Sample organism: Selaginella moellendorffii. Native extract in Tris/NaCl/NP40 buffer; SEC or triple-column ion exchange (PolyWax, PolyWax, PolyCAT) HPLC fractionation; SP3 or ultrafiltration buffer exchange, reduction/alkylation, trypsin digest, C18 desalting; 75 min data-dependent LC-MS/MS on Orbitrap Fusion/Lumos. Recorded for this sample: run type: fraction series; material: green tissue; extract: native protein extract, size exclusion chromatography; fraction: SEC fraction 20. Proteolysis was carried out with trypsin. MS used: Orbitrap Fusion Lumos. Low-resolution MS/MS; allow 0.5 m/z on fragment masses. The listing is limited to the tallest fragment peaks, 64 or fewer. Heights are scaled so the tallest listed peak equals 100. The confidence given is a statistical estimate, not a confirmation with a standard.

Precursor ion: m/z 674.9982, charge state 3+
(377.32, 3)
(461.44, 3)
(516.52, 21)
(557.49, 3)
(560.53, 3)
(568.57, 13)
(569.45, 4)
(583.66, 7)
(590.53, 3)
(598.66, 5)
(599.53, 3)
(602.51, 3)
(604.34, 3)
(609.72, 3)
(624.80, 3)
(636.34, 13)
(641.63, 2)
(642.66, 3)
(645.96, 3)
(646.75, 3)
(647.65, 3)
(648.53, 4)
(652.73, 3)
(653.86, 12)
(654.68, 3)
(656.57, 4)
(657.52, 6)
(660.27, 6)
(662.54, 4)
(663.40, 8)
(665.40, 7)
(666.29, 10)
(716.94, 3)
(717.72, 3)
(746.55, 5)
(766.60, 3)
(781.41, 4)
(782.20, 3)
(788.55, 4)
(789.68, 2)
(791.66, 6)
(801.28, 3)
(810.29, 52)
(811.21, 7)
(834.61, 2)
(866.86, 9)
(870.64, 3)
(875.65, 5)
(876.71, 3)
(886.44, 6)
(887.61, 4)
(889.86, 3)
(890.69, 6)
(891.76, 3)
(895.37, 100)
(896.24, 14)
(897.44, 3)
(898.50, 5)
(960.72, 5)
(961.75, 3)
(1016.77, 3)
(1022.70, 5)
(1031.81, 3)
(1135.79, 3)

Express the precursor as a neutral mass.
That works out to 2021.973 Da: (m/z − 1.00728) × 3.

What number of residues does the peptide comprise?
Peptide length = 19 residues.

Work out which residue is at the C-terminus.
Lysine [K].

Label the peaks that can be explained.
781.41	y14²⁺
810.29	y15²⁺ +G
866.86	y16²⁺ +L
895.37	b17²⁺ or y17²⁺

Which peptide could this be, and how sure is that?
SM(ox)GLGENDLSIVSFHSVSK
How sure: secure, 99%

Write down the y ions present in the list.
y14, y15 and y16.

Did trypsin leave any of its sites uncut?
No site was missed.

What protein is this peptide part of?
alanine transaminase (SELMODRAFT_91640, D8REX7), residues 302 to 320; the same sequence is also encoded elsewhere (other genes: 1).

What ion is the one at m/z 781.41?
m/z 781.41 = y14²⁺; the last 14 residues (ENDLSIVSFHSVSK), charge 2+.